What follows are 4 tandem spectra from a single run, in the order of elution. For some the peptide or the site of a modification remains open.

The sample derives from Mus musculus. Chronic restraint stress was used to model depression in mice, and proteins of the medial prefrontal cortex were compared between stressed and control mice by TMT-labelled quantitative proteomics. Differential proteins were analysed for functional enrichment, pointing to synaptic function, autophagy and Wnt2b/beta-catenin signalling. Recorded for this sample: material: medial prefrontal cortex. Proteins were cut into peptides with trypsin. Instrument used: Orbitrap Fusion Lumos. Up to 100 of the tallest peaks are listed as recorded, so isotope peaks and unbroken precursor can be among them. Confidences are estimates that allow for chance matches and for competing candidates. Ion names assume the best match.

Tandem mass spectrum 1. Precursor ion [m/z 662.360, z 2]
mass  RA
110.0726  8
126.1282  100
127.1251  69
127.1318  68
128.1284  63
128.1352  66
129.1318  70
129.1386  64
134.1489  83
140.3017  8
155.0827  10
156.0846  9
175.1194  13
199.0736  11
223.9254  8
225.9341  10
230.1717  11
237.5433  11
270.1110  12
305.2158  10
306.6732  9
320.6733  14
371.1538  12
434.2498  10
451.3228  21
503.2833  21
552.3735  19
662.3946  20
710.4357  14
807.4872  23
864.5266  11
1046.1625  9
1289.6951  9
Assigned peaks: none made
Hits: no confident match

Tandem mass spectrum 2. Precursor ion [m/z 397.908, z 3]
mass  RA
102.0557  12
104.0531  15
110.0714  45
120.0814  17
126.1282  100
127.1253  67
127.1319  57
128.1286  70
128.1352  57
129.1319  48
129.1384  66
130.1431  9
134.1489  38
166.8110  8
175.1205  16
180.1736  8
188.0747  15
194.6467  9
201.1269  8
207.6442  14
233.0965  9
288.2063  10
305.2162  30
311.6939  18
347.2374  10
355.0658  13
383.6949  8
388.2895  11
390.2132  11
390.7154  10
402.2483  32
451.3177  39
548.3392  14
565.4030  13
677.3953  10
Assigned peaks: none made
Hits: unknown

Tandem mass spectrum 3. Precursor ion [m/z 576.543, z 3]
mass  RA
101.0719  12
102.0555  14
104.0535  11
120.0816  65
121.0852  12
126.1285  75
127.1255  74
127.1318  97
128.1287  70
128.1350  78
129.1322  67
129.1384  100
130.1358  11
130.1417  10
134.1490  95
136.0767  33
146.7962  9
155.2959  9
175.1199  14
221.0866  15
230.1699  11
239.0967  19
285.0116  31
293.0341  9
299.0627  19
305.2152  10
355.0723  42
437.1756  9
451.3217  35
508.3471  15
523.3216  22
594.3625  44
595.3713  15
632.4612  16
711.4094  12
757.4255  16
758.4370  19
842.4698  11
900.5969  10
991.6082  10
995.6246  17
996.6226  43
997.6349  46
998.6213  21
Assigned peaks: none made
Hits: unassigned

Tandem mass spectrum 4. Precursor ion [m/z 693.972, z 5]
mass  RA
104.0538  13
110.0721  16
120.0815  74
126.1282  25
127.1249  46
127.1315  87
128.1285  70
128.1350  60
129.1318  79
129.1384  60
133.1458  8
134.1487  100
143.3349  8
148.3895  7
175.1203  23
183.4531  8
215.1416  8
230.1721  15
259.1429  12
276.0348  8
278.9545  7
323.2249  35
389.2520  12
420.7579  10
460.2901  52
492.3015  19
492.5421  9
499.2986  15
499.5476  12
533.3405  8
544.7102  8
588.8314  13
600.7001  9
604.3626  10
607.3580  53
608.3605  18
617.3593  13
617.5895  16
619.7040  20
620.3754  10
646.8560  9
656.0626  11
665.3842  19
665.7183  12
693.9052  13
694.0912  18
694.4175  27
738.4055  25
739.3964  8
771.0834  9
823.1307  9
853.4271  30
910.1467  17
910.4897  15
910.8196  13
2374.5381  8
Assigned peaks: none made
Hits: no peptide assigned